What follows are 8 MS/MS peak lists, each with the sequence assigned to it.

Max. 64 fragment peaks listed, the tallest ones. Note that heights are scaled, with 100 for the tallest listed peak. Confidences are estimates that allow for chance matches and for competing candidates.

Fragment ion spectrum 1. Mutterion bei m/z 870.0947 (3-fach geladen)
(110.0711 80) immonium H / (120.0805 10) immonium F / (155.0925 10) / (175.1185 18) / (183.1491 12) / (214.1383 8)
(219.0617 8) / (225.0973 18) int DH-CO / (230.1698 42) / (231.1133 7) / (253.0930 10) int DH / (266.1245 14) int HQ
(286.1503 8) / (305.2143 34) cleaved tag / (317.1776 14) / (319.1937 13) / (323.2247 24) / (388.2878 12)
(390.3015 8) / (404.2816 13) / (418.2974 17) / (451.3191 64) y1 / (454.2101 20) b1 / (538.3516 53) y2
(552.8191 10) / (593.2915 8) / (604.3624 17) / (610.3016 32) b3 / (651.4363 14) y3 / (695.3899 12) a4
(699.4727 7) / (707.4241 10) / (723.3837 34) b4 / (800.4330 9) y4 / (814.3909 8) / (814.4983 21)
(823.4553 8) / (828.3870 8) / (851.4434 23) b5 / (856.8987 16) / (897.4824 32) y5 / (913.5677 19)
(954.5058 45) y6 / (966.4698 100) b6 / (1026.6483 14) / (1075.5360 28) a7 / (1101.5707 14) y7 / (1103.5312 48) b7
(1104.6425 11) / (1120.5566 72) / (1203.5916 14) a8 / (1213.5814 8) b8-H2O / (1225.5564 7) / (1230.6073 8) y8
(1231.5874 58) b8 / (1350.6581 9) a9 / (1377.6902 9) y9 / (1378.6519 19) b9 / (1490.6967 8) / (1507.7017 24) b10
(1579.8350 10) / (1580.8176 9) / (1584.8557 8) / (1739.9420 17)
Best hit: [+304.2071]-C[+45.9877]VGLQDHQFEFGPC[+45.9877]ISK[+304.2071]
Posterior probability: 0.90
Taxon: Mus musculus | Measured neutral mass: 2607.262 Da

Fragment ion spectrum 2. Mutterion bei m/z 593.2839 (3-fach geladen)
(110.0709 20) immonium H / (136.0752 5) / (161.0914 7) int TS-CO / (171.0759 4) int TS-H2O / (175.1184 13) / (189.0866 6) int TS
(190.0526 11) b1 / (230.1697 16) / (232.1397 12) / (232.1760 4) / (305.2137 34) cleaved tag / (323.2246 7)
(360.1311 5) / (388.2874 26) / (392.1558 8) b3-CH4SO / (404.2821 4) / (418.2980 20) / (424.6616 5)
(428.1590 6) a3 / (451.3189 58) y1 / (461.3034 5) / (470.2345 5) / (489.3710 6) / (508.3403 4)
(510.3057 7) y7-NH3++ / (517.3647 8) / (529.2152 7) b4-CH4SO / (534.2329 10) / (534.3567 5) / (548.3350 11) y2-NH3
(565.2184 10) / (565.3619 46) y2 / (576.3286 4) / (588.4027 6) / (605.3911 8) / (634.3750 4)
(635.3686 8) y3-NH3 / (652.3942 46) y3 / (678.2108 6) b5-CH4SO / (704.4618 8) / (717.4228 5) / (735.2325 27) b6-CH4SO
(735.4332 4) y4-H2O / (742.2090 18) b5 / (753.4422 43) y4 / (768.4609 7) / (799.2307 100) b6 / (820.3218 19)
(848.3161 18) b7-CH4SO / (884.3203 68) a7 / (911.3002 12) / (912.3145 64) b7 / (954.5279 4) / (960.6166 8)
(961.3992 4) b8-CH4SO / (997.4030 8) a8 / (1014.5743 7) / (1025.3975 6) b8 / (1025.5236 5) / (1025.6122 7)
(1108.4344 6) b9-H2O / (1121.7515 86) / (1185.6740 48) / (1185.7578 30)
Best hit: [+42.0106]-M[+15.9949]EHHC[+45.9877]GLITSNK[+304.2071]
Posterior probability: 0.90
Taxon: Mus musculus | Measured neutral mass: 1776.830 Da

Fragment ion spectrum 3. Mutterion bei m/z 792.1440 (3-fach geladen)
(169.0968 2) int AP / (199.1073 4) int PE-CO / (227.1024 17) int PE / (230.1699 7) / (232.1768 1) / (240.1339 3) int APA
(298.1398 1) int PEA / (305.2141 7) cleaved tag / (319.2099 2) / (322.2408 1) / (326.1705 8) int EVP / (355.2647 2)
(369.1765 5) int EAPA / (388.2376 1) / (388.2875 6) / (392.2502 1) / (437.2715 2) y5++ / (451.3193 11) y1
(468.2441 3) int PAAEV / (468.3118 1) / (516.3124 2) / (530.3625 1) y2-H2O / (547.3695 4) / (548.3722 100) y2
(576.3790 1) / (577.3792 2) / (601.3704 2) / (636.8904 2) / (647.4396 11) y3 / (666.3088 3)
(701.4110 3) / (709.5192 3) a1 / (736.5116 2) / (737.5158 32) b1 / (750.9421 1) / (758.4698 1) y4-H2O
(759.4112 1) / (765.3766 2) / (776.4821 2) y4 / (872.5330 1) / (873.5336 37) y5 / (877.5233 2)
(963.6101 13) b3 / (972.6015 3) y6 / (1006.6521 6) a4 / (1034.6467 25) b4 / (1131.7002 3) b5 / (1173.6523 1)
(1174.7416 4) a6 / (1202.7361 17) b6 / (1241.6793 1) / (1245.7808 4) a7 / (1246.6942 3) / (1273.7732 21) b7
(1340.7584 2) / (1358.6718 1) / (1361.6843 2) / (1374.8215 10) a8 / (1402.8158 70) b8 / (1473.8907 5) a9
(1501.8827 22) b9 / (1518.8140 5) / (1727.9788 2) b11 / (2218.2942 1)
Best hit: [TMTpro]-K[TMTpro]PEAPAAEVPEVPK[TMTpro]
Posterior probability: 0.99
Mods: a TMTpro tag on the N-terminus, a TMTpro tag on K1 and a TMTpro tag on K14 | Intensity explained: 87% | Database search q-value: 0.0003 | Taxon: Mus musculus | Measured neutral mass: 2373.410 Da

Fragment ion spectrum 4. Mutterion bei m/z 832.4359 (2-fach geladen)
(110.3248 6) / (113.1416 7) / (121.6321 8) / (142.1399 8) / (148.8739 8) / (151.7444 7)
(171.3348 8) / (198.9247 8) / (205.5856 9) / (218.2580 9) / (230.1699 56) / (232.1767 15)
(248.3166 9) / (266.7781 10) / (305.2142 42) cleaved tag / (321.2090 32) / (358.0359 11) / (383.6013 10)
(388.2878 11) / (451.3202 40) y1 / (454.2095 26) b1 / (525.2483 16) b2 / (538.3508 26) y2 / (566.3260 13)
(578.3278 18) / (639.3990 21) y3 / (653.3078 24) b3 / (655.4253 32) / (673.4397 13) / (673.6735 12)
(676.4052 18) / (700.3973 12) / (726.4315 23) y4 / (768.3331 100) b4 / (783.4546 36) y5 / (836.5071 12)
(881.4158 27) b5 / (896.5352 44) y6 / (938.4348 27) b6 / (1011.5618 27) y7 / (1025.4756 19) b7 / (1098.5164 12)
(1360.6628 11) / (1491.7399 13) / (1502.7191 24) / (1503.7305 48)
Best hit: [+304.2071]-C[+45.9877]AQDLGSTSK[+304.2071]
Posterior probability: 0.90
Taxon: Mus musculus | Measured neutral mass: 1662.857 Da

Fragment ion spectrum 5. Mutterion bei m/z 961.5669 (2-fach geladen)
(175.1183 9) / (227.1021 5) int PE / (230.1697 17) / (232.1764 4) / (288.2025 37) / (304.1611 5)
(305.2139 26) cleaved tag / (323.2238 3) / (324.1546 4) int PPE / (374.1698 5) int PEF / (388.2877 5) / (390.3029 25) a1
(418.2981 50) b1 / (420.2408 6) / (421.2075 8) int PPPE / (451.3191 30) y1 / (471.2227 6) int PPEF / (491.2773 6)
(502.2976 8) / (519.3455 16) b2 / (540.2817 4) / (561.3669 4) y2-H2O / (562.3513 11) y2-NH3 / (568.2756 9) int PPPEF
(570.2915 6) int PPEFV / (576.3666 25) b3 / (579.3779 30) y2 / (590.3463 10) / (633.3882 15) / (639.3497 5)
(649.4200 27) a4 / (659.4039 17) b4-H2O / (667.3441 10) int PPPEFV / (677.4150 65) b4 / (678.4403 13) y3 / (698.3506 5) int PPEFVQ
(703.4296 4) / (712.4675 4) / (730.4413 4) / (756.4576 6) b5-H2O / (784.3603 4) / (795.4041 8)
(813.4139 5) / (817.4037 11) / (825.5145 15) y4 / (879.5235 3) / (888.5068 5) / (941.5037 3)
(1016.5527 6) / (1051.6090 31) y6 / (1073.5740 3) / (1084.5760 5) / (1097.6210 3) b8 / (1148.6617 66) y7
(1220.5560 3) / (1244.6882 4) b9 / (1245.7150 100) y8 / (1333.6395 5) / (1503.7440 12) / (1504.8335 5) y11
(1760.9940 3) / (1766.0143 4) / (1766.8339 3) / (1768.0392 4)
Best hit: [TMTpro]-ITGTPPPEFVQK[TMTpro]
Posterior probability: 0.99
Mods: a TMTpro tag on the N-terminus and a TMTpro tag on K12 | Intensity explained: 73% | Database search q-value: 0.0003 | Taxon: Mus musculus | Measured neutral mass: 1921.119 Da

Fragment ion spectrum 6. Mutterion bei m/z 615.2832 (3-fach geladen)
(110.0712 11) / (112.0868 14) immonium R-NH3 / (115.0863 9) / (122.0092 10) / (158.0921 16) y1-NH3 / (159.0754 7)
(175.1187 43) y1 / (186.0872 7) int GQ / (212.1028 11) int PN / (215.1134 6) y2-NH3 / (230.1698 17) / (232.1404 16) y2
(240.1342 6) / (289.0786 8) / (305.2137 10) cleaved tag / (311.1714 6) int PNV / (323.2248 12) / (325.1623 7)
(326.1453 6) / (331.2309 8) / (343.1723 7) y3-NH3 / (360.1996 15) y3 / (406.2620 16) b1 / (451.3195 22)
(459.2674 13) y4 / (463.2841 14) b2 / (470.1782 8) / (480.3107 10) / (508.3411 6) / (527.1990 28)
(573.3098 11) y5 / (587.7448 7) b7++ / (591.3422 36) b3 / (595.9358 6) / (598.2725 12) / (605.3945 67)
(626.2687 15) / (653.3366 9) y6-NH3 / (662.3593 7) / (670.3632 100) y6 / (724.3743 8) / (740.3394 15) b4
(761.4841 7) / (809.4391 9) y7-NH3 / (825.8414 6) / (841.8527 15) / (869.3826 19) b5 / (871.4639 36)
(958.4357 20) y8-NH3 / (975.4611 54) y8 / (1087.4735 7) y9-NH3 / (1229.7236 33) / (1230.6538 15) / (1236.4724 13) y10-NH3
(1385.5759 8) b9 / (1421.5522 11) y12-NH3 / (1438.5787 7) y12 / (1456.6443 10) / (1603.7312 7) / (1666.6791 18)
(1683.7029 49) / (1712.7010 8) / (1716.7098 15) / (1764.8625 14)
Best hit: [+304.2071]-TGQC[+45.9877]EC[+45.9877]RPNVQGR
Posterior probability: 0.90
Taxon: Mus musculus | Measured neutral mass: 1842.828 Da

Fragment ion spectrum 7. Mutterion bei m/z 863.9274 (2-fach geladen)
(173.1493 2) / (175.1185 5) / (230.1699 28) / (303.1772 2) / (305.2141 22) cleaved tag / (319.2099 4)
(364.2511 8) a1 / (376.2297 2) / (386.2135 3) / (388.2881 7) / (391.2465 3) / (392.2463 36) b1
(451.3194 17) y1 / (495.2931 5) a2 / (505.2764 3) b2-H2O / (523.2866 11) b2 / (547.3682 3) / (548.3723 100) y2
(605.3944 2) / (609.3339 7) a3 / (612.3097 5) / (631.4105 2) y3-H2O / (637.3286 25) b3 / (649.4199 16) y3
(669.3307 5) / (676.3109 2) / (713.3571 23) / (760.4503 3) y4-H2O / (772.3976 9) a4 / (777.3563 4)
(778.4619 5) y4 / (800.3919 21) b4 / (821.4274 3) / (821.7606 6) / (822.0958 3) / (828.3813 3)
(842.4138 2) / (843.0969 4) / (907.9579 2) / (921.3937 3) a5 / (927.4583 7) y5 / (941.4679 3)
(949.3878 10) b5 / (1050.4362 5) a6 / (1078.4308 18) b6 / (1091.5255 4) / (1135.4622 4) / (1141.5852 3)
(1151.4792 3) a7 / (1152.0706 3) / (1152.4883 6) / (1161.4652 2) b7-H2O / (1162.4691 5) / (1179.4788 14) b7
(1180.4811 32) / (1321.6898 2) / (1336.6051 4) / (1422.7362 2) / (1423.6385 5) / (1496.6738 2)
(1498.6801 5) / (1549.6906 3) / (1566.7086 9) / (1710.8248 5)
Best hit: [+304.2071]-SMNYC[+45.9877]ETPK[+304.2071]
Posterior probability: 0.90
Taxon: Mus musculus | Measured neutral mass: 1725.840 Da

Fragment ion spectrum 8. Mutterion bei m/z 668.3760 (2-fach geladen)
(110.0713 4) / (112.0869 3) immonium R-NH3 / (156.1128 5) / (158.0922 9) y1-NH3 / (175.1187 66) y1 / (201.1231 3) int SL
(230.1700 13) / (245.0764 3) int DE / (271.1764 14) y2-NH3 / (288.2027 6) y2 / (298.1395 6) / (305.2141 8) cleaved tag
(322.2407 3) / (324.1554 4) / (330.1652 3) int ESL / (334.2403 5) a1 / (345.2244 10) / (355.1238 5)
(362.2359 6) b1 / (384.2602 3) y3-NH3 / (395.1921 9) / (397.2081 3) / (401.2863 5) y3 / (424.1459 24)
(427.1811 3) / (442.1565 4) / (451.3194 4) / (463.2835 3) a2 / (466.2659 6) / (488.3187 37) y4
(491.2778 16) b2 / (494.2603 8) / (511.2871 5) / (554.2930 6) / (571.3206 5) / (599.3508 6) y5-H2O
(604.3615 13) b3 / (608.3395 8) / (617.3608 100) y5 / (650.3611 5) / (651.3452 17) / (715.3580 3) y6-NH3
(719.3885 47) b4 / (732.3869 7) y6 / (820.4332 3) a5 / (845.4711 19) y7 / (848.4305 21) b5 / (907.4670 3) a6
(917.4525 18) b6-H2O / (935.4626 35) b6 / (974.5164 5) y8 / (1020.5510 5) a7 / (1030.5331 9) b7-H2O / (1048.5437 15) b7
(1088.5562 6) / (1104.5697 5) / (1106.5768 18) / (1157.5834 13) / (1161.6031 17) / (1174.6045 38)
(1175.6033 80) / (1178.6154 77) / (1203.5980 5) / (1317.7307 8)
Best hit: [TMTpro]-GELDESLLR
Posterior probability: 0.99
Mods: a TMTpro tag on the N-terminus | Intensity explained: 54% | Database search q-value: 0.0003 | Taxon: Mus musculus | Measured neutral mass: 1334.737 Da

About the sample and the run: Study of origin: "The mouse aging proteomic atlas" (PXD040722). The sample originates from Mus musculus. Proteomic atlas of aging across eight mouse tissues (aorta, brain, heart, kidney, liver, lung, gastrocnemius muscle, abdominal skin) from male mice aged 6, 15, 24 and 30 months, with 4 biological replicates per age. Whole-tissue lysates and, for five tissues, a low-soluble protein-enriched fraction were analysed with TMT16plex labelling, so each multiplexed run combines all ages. enzyme=trypsin. The experiment used Orbitrap Fusion Lumos as its mass spectrometer.